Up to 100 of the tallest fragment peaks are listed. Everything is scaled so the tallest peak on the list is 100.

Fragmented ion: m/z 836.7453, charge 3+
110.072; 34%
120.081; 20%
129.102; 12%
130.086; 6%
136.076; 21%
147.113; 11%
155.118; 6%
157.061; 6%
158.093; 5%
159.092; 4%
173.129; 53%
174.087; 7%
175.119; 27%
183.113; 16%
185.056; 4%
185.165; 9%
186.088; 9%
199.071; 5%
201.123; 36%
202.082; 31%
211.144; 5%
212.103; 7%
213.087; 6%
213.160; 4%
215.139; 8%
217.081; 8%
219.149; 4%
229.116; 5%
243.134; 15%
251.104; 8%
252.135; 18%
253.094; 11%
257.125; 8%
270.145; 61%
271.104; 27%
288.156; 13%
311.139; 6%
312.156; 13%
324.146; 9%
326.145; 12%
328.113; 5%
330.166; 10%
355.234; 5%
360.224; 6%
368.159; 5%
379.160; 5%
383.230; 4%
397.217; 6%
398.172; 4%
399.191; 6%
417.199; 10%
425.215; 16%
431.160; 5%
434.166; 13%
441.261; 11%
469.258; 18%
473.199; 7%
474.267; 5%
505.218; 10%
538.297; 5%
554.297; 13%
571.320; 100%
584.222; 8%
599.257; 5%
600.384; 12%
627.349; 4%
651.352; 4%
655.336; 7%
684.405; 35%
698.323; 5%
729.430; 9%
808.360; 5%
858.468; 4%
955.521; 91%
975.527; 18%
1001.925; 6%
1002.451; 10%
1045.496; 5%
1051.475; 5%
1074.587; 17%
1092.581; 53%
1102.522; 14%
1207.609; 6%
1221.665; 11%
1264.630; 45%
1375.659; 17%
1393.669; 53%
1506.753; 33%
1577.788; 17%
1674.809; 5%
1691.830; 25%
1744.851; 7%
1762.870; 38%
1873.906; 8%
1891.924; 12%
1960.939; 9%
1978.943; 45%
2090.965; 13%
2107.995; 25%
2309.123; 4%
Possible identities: {"ISSLESEANAIEGDHPEEAQLIR": "very high, 99%"}
Modified residues: none
Elemental formula: C105H170N30O41
Error: +0.0 ppm
Explained intensity: 59%
Cleavages seen: 18 of 22
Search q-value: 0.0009
Precursor neutral mass: 2507.214 Da
Stretches of unproven order: I1-S2, A19-I22
Peak labels: 110.072 [H immonium], 158.093 [y1-NH3], 173.129 [a2], 175.119 [y1], 183.113 [b2-H2O], 186.088 [int. AN], 199.071 [int. ES-H2O], 201.123 [b2], 215.139 [int. LE-CO], 217.081 [int. ES], 243.134 [int. LE], 253.094 [int. DH], 257.125 [int. ANA], 270.145 [b3-H2O], 288.156 [b3], 312.156 [int. SLE-H2O], 330.166 [int. SLE], 355.234 [int. QLI], 383.230 [b4-H2O], 417.199 [int. SSLE], 469.258 [y8-H2O++], 600.384 [y5], 729.430 [y6], 858.468 [y7], 955.521 [y8], 1045.496 [y19-H2O++], 1092.581 [y9], 1207.609 [y10], 1264.630 [y11], 1375.659 [y12-H2O], 1393.669 [y12], 1506.753 [y13], 1577.788 [y14], 1674.809 [y15-NH3], 1691.830 [y15], 1744.851 [y16-H2O], 1762.870 [y16], 1873.906 [y17-H2O], 1891.924 [y17], 1960.939 [y18-H2O], 1978.943 [y18], 2090.965 [y19-NH3], 2107.995 [y19]

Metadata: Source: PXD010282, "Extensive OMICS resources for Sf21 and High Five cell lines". Organisms in this study: Spodoptera frugiperda and Trichoplusia ni. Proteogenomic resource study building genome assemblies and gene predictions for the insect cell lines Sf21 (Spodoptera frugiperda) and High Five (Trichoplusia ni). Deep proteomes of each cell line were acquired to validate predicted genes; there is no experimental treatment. The sample: strain: Sf21; material: cells; extract: tryptic peptides, high pH reversed-phase prefractionated; method: MaxQuant Andromeda peak list, HCD FTMS. Cleaved with trypsin. Multiply charged fragments may be listed at their singly charged m/z, since the data were charge-deconvoluted.